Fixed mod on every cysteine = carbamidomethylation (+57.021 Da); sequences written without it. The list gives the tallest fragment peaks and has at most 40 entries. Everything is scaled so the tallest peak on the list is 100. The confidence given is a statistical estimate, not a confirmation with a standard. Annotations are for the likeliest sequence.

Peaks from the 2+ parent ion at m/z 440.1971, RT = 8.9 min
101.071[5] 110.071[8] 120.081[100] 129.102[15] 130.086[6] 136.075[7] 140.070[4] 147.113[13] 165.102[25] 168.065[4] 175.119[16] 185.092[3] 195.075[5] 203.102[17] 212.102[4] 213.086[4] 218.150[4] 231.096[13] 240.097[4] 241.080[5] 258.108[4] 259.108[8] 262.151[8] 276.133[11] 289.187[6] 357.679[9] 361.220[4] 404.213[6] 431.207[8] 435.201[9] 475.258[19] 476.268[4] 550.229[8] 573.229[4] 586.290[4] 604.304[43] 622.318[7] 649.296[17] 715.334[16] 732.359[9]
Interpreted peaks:
  175.119 y_1
  435.201 y_3
  550.229 y_4
  649.296 y_5
  231.096 b_2
  213.086 b_2-18
  203.102 a_2
Sequence: TEVDMER [98%]
Modified residues: none
Chemical formula: C34H58N10O15S
Calculated mass: 878.3804 Da
Order taken from the database: T1-E2, M5-E6

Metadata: The biological source of the sample is Arabidopsis thaliana. The sample was digested using trypsin. Instrument = LTQ; fragmentation = HCD.